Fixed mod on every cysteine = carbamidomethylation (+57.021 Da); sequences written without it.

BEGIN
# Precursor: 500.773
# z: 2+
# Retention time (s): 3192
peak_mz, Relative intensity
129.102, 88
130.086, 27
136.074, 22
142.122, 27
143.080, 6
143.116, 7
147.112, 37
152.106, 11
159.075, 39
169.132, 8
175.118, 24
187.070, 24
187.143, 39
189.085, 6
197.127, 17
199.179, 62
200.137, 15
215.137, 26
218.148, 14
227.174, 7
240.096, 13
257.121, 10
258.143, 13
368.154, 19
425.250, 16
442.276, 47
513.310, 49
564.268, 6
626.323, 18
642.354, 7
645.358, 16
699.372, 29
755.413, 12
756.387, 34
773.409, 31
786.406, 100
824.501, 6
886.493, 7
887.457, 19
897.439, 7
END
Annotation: y_8 at 786.406, y_5 at 513.310, y_4 at 442.276, a_2 at 187.143, y_7 at 699.372, b_2 at 215.137, y_1 at 175.118, y_9 at 887.457, b_2-H2O at 197.127, y_4-NH3 at 425.250, y_6 at 642.354
Potential peptides:
#1 LTSGEAPGIR | 0.99
Mods: none
Formula: C42H73N13O15
Calculated mass: 999.5349 Da
Matched intensity: 39%
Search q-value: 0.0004
Source protein: Titin (TTN, Q8WZ42)
Organism: Homo sapiens
Observed mass: 999.531 Da
Order taken from the database: P7-I9

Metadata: The study's record names Homo sapiens and Mus musculus. The sample: material: iPSC-derived cardiomyocytes; time: day 40 of differentiation; extract: mitochondria-enriched protein extract. The protease here was trypsin. Analysis was carried out on Q Exactive.